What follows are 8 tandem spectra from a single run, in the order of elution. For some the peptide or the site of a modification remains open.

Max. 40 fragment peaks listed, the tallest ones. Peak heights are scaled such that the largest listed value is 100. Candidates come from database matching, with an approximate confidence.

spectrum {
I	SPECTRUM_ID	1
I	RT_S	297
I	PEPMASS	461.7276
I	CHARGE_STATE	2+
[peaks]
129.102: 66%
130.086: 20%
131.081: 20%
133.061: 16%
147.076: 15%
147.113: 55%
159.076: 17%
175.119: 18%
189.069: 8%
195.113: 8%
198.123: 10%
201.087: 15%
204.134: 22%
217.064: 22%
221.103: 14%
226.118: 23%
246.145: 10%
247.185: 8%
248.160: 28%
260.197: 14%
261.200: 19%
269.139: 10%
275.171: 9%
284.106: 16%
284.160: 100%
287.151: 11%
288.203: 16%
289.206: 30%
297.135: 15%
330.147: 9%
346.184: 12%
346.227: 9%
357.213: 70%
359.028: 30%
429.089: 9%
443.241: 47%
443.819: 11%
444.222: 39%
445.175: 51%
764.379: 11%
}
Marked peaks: nothing assigned
Best candidate: not identified

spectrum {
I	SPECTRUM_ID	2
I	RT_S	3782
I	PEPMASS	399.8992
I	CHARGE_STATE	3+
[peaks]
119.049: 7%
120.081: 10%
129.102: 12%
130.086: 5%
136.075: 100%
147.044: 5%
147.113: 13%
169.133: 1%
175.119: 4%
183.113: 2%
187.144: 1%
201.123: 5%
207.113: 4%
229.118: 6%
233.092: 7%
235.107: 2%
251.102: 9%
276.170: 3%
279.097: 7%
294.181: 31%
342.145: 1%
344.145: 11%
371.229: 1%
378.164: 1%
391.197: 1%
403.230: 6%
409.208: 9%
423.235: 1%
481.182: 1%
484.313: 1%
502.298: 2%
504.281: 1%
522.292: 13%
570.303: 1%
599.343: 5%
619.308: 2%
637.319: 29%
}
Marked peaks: 175.119 [y(1)], 371.229 [b(3)], 403.230 [y(3)], 484.313 [b(4)], 502.298 [y(4)], 599.343 [b(5)]
Best candidate: KEIIDPVLDR
Confidence in the match: good, 90%
Alternatives: none in contention

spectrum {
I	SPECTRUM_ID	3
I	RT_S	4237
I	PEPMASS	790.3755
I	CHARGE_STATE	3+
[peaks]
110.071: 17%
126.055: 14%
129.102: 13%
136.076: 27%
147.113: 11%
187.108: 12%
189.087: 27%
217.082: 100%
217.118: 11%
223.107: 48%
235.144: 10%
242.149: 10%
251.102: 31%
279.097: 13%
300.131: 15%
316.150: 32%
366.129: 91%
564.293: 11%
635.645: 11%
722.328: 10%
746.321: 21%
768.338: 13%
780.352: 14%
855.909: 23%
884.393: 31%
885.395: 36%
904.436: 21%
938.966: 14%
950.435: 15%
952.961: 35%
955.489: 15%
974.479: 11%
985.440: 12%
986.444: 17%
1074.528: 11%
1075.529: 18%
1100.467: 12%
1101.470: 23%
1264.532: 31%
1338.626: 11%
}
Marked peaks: 110.071 [imm(H)], 129.102 [y(1)-H2O], 136.076 [imm(Y)], 147.113 [y(1)], 217.118 [y(2)-NH3], 223.107 [a(2)], 251.102 [b(2)], 366.129 [b(3)], 855.909 [y(15)(2+)], 904.436 [y(16)(2+)], 952.961 [y(17)(2+)]
Best candidate: SYDVPPPPMEPDHPVYSNISK
Confidence in the match: tentative, 40%
Alternatives: none in contention

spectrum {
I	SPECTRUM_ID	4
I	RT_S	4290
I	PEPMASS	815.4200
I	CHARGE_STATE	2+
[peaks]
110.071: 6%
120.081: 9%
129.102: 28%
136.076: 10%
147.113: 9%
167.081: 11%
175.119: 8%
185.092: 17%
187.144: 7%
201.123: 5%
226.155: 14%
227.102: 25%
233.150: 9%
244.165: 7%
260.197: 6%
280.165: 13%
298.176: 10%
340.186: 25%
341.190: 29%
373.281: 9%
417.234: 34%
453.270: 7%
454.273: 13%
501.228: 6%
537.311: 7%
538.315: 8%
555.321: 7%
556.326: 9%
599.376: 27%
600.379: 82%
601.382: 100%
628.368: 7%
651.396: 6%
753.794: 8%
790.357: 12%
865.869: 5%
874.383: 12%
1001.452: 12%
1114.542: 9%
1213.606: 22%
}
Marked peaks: 233.150 [y(2)], 417.234 [y(4)], 501.228 [b(10)(2+)], 790.357 [b(8)], 1001.452 [b(10)], 1114.542 [b(11)], 1213.606 [b(12)]
Best candidate: ATSGTKEDPNLVPSIT
Confidence in the match: good, 85%
Alternatives: none in contention

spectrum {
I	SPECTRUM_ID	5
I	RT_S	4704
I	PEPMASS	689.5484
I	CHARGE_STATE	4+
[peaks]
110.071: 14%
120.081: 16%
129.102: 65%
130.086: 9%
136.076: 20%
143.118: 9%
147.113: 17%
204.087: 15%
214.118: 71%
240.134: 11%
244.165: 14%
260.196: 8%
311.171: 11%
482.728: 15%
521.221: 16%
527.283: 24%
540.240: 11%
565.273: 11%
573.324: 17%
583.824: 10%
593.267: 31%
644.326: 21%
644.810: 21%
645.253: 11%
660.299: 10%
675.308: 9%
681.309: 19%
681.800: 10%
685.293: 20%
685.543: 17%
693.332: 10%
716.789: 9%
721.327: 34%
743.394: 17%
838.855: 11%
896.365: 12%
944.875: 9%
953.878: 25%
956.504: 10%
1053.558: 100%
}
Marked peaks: 120.081 [imm(F)], 129.102 [y(1)-H2O], 130.086 [y(1)-NH3], 136.076 [imm(Y)], 147.113 [y(1)], 260.196 [y(2)], 311.171 [internal-NVP], 482.728 [b(8)(2+)], 540.240 [b(9)(2+)], 565.273 [a(5)], 573.324 [y(5)], 593.267 [b(5)], 685.293 [prec-NH3(4+)], 685.543 [prec-NH3(4+) iso1], 693.332 [a(6)], 716.789 [y(12)(2+)], 721.327 [b(6)], 838.855 [y(14)(2+)], 896.365 [y(15)(2+)], 944.875 [y(16)-H2O(2+)], 953.878 [y(16)(2+)]
Best candidate: YRDSAQKDDMIFEDC[+57.0215]GNVPSELK, carrying a potassium ion in place of a proton (+37.956 Da) at an undetermined site
Confidence in the match: tentative, 40%
Alternatives: none in contention

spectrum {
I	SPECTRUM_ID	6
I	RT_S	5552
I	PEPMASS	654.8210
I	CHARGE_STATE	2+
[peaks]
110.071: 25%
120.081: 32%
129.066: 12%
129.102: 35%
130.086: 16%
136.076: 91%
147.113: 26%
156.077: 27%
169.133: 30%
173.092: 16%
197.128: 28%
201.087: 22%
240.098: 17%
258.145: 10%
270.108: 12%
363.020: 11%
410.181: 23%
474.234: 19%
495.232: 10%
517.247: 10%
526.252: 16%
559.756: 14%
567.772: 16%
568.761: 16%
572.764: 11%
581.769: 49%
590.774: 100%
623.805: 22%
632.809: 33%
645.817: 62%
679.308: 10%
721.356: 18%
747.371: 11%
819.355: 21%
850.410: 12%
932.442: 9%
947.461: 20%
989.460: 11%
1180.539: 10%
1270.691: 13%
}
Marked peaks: 129.102 [y(1)-H2O], 130.086 [y(1)-NH3], 147.113 [y(1)], 169.133 [a(2)], 197.128 [b(2)], 258.145 [y(2)-H2O], 645.817 [prec-H2O(2+)], 819.355 [b(7)], 932.442 [b(8)]
Best candidate: PVINIEDLTEK plus a calcium ion in place of two protons (+37.947 Da), site not determined
Confidence in the match: tentative, 40%
Alternatives: none in contention

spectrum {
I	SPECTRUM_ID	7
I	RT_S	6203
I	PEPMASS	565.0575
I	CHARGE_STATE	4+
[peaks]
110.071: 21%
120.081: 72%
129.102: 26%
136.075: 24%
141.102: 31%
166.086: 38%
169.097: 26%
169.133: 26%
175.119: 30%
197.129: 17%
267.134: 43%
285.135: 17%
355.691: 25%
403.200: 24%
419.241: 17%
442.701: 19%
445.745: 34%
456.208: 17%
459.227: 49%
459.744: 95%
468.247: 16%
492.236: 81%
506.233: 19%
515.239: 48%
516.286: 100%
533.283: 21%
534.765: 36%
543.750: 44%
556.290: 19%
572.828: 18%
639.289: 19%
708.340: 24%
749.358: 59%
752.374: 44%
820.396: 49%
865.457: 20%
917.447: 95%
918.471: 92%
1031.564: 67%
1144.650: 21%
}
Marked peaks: 110.071 [imm(H)], 120.081 [imm(F)], 141.102 [internal-PA-CO], 169.097 [internal-PA], 169.133 [internal-PV-CO], 175.119 [y(1)], 197.129 [internal-PV], 403.200 [b(7)(2+)], 419.241 [y(3)], 459.227 [y(8)(2+)], 459.744 [b(8)(2+)], 516.286 [b(9)(2+)], 533.283 [y(4)], 572.828 [b(10)(2+)], 708.340 [b(6)], 749.358 [y(6)], 820.396 [y(7)], 917.447 [y(8)], 1031.564 [b(9)], 1144.650 [b(10)]
Best candidate: AHVREDPLIIPVPASENPFR
Confidence in the match: firm, 99%
Alternatives: none in contention

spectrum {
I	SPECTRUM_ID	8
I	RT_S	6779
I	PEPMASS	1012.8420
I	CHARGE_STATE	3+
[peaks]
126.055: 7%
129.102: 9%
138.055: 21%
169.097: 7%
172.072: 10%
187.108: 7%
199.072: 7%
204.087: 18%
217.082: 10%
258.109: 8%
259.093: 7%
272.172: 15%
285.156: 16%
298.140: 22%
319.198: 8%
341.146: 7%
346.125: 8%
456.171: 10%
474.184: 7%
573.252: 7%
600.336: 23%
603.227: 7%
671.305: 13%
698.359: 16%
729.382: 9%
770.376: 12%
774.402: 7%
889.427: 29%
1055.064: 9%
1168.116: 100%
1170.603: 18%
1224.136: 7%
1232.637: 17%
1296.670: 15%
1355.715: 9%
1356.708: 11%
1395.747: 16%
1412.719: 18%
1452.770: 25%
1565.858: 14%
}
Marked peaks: 129.102 [y(1)-H2O], 169.097 [b(2)-H2O], 187.108 [b(2)], 199.072 [internal-SE-H2O], 217.082 [internal-SE], 258.109 [internal-EGA], 259.093 [internal-EE], 298.140 [b(3)-H2O], 319.198 [y(3)], 346.125 [internal-SEE], 573.252 [b(6)], 671.305 [internal-PEAMLE], 889.427 [y(9)], 1055.064 [y(21)(2+)], 1168.116 [y(23)(2+)], 1170.603 [y(12)], 1232.637 [y(24)(2+)], 1296.670 [y(26)(2+)], 1395.747 [y(14)], 1452.770 [y(15)], 1565.858 [y(16)]
Best candidate: VSEEGAEPEAMLEVLGPKPALPAGTEDTAK
Confidence in the match: good, 90%
Alternatives: none in contention

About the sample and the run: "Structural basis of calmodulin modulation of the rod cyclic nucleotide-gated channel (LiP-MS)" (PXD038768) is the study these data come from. The biological material was derived from Bos taurus. Limited proteolysis coupled to mass spectrometry (LiP-MS) was used to map structural changes in the rod cyclic nucleotide-gated channel when it binds calmodulin, directly in native bovine rod outer segment membranes. Membrane suspensions were incubated with increasing amounts of calmodulin (0-3 ug) and briefly digested with proteinase K (LiP), or mock-treated with water as trypsin-only controls, in quadruplicates. Rod outer segments in LiP buffer, calmodulin titration, 5 min proteinase K or water, boiled, deoxycholate, TCEP/iodoacetamide, trypsin/Lys-C, C18 cleanup; Easy-nLC 1200 C18 120 min gradient, Orbitrap Exploris 480, 41-window DIA; pooled DDA for library. Conditions of this sample: material: rod outer segment membranes. Proteins were proteolysed with trypsin. Data were collected with HCD fragmentation on Orbitrap Exploris 480.